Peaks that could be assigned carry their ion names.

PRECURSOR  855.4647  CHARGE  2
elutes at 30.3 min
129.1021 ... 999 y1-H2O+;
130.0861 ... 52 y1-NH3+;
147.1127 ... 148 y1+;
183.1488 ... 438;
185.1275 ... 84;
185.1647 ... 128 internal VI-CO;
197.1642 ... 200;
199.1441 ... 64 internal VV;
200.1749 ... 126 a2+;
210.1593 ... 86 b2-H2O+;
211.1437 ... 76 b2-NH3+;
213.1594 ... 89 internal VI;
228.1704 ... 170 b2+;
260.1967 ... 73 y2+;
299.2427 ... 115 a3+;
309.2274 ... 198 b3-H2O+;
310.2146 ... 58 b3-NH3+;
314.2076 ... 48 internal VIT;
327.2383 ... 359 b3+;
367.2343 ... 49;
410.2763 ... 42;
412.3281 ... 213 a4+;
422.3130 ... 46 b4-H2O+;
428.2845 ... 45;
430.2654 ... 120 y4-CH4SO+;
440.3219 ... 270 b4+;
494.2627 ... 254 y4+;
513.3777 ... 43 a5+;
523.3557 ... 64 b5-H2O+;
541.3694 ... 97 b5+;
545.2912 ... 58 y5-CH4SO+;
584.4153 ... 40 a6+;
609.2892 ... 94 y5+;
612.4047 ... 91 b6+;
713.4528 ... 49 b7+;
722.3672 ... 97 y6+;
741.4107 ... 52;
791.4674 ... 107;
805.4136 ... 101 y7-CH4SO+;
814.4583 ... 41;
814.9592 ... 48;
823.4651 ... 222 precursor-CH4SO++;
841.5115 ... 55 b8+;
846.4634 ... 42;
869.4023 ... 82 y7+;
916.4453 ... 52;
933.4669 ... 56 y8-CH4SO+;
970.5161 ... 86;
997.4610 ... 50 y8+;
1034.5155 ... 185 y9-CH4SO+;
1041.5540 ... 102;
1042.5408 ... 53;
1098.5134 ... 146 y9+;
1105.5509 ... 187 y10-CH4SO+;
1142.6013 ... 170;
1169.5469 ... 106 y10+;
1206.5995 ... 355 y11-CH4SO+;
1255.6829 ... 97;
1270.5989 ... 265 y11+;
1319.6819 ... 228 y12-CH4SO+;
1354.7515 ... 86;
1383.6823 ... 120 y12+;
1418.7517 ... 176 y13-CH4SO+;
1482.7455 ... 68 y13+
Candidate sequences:
#1 KVVITATQM(ox)LDSM(ox)IK (99%)
Calculated mass: 1708.9103 Da
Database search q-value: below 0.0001

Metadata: The protease here was trypsin. Mass spectrometer Q Exactive, fragmentation HCD.